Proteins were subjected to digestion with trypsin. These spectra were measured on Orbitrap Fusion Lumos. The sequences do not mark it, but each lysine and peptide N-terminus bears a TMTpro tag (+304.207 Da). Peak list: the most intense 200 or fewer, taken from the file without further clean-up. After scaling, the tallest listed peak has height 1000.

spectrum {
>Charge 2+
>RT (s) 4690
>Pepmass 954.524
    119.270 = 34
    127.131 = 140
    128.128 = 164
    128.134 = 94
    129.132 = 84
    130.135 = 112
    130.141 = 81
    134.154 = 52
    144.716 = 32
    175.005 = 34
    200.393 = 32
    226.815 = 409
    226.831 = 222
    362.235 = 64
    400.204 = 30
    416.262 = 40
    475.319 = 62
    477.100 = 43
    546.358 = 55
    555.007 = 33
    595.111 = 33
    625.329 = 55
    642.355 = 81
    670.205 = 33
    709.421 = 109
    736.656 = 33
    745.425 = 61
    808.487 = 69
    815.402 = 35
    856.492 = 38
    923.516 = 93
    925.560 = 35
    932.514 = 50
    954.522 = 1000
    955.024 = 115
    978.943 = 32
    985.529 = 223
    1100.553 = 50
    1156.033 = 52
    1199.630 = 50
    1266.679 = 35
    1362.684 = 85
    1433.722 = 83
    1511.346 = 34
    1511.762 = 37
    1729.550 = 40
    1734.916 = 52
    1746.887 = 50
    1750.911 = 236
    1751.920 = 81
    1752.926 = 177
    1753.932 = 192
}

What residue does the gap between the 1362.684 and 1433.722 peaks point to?
The residue mass of alanine (A) is 71.037, which matches the gap of 71.038.

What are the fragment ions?
416.262  y3
642.355  y5
856.492  y7
985.529  y8
1100.553  y9
1199.630  y10
1362.684  y11
1433.722  y12
362.235  b1
475.319  b2
546.358  b3
709.421  b4
808.487  b5
923.516  b6
1266.679  b9
625.329  y5-NH3
954.522  p²⁺
127.131  tag reporter
128.128  tag reporter
128.134  tag reporter
129.132  tag reporter
130.135  tag reporter
130.141  tag reporter
134.154  tag reporter
955.024  p²⁺ iso1

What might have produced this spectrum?
GLAYVDELTPEQIR (99%)

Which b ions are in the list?
b1, b2, b3, b4, b5, b6 and b9.